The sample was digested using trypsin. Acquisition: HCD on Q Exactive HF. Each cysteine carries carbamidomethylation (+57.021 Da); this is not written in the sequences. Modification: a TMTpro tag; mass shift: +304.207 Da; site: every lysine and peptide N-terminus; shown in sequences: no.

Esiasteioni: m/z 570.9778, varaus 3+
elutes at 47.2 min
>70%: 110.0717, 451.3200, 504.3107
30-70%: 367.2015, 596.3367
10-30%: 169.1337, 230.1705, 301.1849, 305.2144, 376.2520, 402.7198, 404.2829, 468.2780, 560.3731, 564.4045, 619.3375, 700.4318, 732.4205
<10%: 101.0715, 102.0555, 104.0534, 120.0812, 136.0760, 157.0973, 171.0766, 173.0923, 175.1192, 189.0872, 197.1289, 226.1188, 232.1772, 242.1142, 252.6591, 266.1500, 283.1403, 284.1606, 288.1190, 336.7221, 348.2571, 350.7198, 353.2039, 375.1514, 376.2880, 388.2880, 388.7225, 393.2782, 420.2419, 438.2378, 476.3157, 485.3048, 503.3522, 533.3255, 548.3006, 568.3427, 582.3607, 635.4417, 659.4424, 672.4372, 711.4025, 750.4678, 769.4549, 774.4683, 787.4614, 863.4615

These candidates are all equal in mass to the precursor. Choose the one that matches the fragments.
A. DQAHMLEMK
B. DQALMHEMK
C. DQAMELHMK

The answer is B. Series b and y, matched ions: 6 for A, 8 for B and 5 for C.

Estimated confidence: 99%
Explained peaks: 101.0715 (immonium Q), 102.0555 (immonium E), 104.0534 (immonium M), 110.0717 (immonium H), 305.2144 (tag ion), 420.2419 (b1), 451.3200 (y1), 548.3006 (b2), 582.3607 (y2), 619.3375 (b3), 711.4025 (y3), 732.4205 (b4), 863.4615 (b5)